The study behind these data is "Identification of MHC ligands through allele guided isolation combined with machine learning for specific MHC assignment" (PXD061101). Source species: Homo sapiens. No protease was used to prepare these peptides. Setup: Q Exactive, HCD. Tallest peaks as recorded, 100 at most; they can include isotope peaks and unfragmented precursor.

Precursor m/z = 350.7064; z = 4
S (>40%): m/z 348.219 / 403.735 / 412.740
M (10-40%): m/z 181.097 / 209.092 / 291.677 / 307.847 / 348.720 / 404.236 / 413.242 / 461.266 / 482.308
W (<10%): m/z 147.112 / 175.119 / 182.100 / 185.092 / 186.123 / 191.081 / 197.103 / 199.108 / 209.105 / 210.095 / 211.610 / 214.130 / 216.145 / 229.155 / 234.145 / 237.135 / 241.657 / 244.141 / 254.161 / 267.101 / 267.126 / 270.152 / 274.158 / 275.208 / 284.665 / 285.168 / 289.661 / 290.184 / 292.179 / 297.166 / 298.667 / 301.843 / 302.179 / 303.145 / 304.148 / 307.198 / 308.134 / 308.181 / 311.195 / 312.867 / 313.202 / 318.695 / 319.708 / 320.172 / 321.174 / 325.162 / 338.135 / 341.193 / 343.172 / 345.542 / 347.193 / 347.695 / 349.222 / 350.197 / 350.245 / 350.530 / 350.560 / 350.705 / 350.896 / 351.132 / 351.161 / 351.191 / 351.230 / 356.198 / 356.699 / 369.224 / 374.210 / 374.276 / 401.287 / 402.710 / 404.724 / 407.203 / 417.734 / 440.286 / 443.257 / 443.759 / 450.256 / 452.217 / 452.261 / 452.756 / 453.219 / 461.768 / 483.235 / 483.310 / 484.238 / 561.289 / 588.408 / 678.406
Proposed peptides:
1) RSYNYKTIVKK [low]
Neutral mass: 1398.796 Da
Marked peaks: y1 (147.112) | y2 (275.208) | y3 (374.276) | y5 (588.408) | y7++ (440.286) | b2 (244.141) | b3 (407.203) | a2 (216.145) | precursor++++ (350.705)